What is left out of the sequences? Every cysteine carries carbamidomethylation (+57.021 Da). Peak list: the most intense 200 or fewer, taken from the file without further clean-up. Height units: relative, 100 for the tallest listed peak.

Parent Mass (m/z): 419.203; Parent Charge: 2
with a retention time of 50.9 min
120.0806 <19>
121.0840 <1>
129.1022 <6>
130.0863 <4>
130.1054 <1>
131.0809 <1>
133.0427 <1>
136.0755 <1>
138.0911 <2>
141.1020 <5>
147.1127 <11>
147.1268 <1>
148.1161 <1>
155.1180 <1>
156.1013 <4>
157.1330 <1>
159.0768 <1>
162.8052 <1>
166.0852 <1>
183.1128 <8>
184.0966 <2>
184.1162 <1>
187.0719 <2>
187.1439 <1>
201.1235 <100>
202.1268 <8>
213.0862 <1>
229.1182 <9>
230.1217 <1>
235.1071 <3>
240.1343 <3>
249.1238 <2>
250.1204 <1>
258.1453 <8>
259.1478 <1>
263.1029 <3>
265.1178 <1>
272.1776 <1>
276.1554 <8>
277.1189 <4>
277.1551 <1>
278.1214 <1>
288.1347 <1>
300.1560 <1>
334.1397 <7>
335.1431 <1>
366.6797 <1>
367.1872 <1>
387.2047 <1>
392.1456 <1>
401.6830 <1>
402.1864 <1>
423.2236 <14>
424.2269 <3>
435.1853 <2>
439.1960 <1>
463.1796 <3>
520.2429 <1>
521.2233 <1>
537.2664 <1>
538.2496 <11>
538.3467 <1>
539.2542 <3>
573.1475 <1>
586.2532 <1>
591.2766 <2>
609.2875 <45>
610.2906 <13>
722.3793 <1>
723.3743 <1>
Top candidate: DLADFEK 99%
Modified residues: none
Monoisotopic mass: 836.3916 Da
Matched intensity: 87%
Bond coverage: 5 of 6
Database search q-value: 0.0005
Source protein: Fibrinogen-like protein 1 (FGL1, Q08830)
Protein positions: 175-181
Species: Homo sapiens
Measured neutral mass: 836.391 Da
Cleavage: one end was not made by the enzyme
Ion assignments:
m/z 120.0806: immonium F
m/z 121.0840: immonium F isotope
m/z 129.1022: y1-H2O
m/z 130.0863: y1-NH3
m/z 130.1054: y1-H2O isotope
m/z 147.1127: y1
m/z 148.1161: y1 isotope
m/z 159.0768: int(AD-CO)
m/z 187.0719: int(AD)
m/z 201.1235: a2
m/z 202.1268: a2 isotope
m/z 229.1182: b2
m/z 230.1217: b2 isotope
m/z 235.1071: int(DF-CO)
m/z 249.1238: int(FE-CO)
m/z 258.1453: y2-H2O
m/z 259.1478: y2-H2O isotope
m/z 263.1029: int(DF)
m/z 276.1554: y2
m/z 277.1189: int(FE)
m/z 278.1214: int(FE) isotope
m/z 300.1560: b3
m/z 334.1397: int(ADF)
m/z 335.1431: int(ADF) isotope
m/z 392.1456: int(DFE)
m/z 423.2236: y3
m/z 424.2269: y3 isotope
m/z 463.1796: int(ADFE)
m/z 520.2429: y4-H2O
m/z 521.2233: y4-NH3
m/z 538.2496: y4
m/z 539.2542: y4 isotope
m/z 591.2766: y5-H2O
m/z 609.2875: y5
m/z 610.2906: y5 isotope

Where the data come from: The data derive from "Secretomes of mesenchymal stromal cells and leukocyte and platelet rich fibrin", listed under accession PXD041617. This sample is of Homo sapiens origin. Sample details: material: L-PRF conditioned medium; extract: conditioned medium, 3 kDa ultrafiltration. enzyme=trypsin. MS instrument: LTQ Orbitrap Elite | fragmentation: HCD.